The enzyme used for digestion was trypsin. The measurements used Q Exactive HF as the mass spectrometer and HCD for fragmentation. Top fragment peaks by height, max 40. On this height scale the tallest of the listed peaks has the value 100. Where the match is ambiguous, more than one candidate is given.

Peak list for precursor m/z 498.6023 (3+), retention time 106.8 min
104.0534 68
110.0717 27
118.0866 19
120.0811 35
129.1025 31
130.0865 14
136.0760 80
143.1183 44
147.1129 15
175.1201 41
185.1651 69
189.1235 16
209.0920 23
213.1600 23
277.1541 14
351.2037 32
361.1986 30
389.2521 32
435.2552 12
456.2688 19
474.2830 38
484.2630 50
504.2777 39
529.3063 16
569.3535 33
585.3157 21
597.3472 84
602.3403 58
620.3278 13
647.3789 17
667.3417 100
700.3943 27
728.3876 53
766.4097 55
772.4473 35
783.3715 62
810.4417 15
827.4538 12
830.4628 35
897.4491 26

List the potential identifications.
RGAAGALMVYDITR
Estimated probability: 99%

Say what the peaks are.
104.0534 imm(M) | 136.0760 imm(Y) | 175.1201 y1 | 389.2521 y3 | 456.2688 a6 | 484.2630 b6 | 504.2777 y4 | 569.3535 a7 | 597.3472 b7 | 667.3417 y5 | 700.3943 a8 | 728.3876 b8 | 766.4097 y6 | 827.4538 b9 | 897.4491 y7

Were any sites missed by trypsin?
1; cleavage was missed after R1.

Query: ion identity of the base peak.
The ion observed at m/z 667.3417 is y5. It represents the last 5 residues (YDITR), charge 1+.

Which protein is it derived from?
Ras-related protein Rab-14 (RAB14, P61106), residues 82 to 95.